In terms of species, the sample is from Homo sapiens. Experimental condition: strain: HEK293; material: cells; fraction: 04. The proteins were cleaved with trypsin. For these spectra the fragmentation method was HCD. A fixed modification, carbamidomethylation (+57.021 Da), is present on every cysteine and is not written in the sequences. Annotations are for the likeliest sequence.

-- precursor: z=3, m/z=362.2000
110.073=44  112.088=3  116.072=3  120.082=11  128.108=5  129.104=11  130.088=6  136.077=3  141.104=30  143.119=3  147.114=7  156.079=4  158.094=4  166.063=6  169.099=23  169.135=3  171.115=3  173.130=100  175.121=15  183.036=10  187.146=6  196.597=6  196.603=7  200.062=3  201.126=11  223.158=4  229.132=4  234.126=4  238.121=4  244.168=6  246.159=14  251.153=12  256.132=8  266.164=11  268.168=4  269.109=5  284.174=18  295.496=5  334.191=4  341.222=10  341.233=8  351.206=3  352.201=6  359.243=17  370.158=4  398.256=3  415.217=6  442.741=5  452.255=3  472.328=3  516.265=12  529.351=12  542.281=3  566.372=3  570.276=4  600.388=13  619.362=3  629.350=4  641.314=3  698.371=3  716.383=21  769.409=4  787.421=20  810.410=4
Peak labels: 147.114 y1 +K; 284.174 y2 +H; 415.217 y3 +M; 516.265 y4 +T; 629.350 y5 +I; 716.383 y6 +S; 787.421 y7 +A; 442.741 y8++ +P; 295.496 y8+++; 201.126 b2 +SL; 129.104 y1-H2O; 130.088 y1-NH3; 266.164 y2-H2O; 698.371 y6-H2O; 769.409 y7-H2O; 351.206 b4-H2O; 173.130 a2; 141.104 int PA-CO; 169.099 int PA; 238.121 int PAS-H2O; 256.132 int PAS; 269.109 int MH; 370.158 int TMH; 110.073 H immonium
Plausible peptides: {"SLPASITMHK": "99%"}
Chemical formula: C47H81N13O14S
Theoretical neutral mass: 1083.5747 Da
Matched intensity: 60%
Bond coverage: 8 of 9
Organism: Homo sapiens
Order not fixed by the main ion series: S1-L2